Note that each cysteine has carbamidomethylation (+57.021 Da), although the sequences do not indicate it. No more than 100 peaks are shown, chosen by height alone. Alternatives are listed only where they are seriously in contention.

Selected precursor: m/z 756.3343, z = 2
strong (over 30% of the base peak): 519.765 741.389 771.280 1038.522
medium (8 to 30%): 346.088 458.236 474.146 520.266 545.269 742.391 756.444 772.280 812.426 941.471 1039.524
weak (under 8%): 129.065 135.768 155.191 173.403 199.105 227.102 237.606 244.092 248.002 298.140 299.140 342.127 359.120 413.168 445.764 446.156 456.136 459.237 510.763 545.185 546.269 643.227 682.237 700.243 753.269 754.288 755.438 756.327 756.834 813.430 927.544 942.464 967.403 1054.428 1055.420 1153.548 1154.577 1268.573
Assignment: GADN[+0.9840]DPEAPVSPGER, 0.99
PTMs: deamidation on N4
Molecular formula: C61H94N18O27
Precursor mass error: +0.3 ppm
Backbone bonds with an ion: 9 of 14
Protein's organism: Ferrimicrobium acidiphilum
Neutral mass: 1510.654 Da
Ions assigned: 741.39: y7, 1038.52: y10, 771.28: b8, 519.77: y10^2, 742.39: y7 isotope, 1039.52: y10 isotope, 812.43: y8, 458.24: y4, 474.15: b5, 545.27: y5, 520.27: y10^2 isotope, 346.09: internal DN[+0.9840]D, 941.47: y9, 772.28: b8 isotope, 753.27: b8-H2O, 813.43: y8 isotope, 700.24: b7, 298.14: internal PEA, 1153.55: y11, 227.10: internal PE, 456.14: b5-H2O, 1054.43: b11, 967.40: b10, 244.09: b3, 1268.57: y12, 682.24: b7-H2O, 359.12: b4, 510.76: y10-H2O^2, 129.07: b2, 299.14: internal PEA isotope, 459.24: y4 isotope, 546.27: y5 isotope, 342.13: internal DPE, 413.17: internal DPEA

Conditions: The material is from Ferrimicrobium acidiphilum DSM 19497. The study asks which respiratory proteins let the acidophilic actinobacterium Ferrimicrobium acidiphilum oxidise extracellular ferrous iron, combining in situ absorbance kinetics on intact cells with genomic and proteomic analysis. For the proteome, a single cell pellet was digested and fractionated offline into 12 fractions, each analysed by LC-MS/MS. The sample: strain: DSM 19497; material: cells. Digestion enzyme: trypsin. Run on Orbitrap Fusion, fragmented with HCD.